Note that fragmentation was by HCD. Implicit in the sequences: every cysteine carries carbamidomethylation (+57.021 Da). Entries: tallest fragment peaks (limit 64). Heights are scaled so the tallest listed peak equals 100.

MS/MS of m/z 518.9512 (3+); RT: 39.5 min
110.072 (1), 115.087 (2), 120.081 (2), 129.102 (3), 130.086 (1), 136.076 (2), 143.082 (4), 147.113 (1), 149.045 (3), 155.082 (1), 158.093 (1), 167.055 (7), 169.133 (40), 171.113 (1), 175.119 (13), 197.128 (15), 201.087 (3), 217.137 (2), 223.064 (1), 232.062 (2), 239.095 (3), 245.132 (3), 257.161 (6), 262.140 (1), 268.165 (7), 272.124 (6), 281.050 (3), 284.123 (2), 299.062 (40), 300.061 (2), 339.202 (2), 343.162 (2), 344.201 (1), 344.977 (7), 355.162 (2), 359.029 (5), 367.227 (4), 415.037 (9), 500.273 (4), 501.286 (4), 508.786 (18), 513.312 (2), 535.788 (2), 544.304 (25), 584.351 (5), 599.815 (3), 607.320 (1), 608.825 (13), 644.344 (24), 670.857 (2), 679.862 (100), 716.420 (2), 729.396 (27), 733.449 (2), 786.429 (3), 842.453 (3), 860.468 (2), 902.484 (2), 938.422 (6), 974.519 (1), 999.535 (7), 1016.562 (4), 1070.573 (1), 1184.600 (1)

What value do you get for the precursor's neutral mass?
Computed: 1553.832 Da. Method: (m/z − 1.00728) × 3.

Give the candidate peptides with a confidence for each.
PVAAEAPGEAFLARR
Conf.: 99%

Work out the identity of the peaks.
115.087 -> int(AA-CO) | 120.081 -> imm(F) | 143.082 -> int(AA) | 155.082 -> int(PG) | 158.093 -> y1-NH3 | 169.133 -> a2 | 171.113 -> int(VA) | 175.119 -> y1 | 197.128 -> b2 | 201.087 -> int(AE) | 268.165 -> b3 | 272.124 -> int(AAE) | 284.123 -> int(PGE) | 339.202 -> b4 | 343.162 -> int(AAEA) | 355.162 -> int(EAPG) | 367.227 -> y6^2+ | 500.273 -> y9-NH3^2+ | 508.786 -> y9^2+ | 535.788 -> y10-NH3^2+ | 544.304 -> y10^2+ | 599.815 -> y11-H2O^2+ | 608.825 -> y11^2+ | 644.344 -> y12^2+ | 670.857 -> y13-H2O^2+ | 679.862 -> y13^2+ | 716.420 -> y6-NH3 | 729.396 -> y14^2+ | 733.449 -> y6 | 902.484 -> y8-NH3 | 999.535 -> y9-NH3 | 1016.562 -> y9 | 1070.573 -> y10-NH3

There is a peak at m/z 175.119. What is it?
The peak at m/z 175.119 is y1: the last residue (R), charge 1+.

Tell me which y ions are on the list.
y1, y6, y9, y10, y11, y12, y13 and y14.